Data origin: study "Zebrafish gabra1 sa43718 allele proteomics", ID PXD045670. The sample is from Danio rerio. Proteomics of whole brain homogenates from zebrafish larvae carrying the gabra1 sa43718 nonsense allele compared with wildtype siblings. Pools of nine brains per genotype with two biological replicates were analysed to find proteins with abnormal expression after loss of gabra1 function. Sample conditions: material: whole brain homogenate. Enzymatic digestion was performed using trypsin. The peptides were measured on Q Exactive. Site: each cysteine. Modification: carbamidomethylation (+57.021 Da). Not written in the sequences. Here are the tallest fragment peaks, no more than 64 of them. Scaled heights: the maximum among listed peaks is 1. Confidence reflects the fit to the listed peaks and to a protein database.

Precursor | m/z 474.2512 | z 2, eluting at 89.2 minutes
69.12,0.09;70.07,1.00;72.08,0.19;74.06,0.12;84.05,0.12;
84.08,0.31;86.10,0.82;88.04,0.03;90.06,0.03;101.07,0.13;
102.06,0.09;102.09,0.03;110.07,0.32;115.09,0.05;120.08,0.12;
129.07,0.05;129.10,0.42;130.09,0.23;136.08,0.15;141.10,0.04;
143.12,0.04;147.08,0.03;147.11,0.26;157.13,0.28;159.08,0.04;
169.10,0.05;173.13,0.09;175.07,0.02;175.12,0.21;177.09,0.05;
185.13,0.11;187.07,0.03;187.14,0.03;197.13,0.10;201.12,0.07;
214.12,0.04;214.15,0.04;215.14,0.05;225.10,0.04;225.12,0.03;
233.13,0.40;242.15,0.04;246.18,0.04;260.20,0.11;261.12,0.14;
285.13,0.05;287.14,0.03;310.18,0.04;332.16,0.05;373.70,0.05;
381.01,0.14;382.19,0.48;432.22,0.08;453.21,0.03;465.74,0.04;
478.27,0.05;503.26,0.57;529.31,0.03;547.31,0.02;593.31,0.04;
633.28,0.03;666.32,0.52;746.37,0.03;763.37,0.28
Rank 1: LAPYAQER
Estimated confidence: 0.99
Alternatives: none
Modifications: none
Formula: C42H66N12O13
Theoretical neutral mass: 946.4872 Da
Precursor error: +0.7 ppm
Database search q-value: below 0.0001
Organism: Danio rerio
Measured neutral mass: 946.488 Da
Order taken from the database: L1-A2, Q6-E7
Explained peaks:
70.07	imm P
84.05	imm E-H2O
86.10	imm L/I
101.07	imm Q
102.06	imm E
136.08	imm Y
141.10	int(AP-CO)
157.13	a2
169.10	int(AP)
175.12	y1
185.13	b2
233.13	int(PY-CO)
261.12	int(PY)
287.14	y2-NH3
332.16	int(APY)
382.19	y6^2+
432.22	y3
465.74	precursor-NH3^2+
503.26	y4
666.32	y5
763.37	y6